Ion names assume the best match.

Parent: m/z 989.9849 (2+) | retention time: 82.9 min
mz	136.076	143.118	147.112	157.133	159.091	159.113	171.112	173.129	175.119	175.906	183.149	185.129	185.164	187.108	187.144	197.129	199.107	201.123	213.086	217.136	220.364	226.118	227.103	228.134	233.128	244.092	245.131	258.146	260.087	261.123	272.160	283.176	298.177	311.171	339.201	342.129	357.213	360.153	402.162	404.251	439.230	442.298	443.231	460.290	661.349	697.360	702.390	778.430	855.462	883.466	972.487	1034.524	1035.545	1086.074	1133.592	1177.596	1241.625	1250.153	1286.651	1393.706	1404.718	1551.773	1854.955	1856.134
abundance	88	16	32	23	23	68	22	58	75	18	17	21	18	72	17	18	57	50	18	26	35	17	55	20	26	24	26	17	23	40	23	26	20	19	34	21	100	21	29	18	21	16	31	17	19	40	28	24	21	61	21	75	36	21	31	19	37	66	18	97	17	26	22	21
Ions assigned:
y1 175.119
y4 460.290
y10 1034.524
y11 1133.592
y13 1393.706
y13^2+ 697.360
b2 245.131
b3 360.153
a2 217.136
int(AVT) 272.160
int(DPE) 342.129
imm. Y 136.076
Sequences that fit: {"MLDPEPYVGEMSAVTLAR": "probable, 90%"}
Intensity explained: 26%
Backbone bonds with an ion: 7 of 17
From protein: Cullin-associated NEDD8-dissociated protein 2 (CAND2, O75155)
Residues: 560-577
Taxon: Homo sapiens
Measured neutral mass: 1977.955 Da
Residues whose order the peaks leave open: M1-L2, P4-E5, P6-Y7, G9-V14, T15-A17

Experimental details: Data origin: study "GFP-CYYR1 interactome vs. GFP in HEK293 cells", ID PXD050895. The biological material was derived from Homo sapiens. Recorded for this sample: strain: HEK293; material: cell lysate; extract: GFP-Trap affinity pull-down. The digestion used trypsin. Fragmentation: HCD; instrument: Q Exactive HF-X.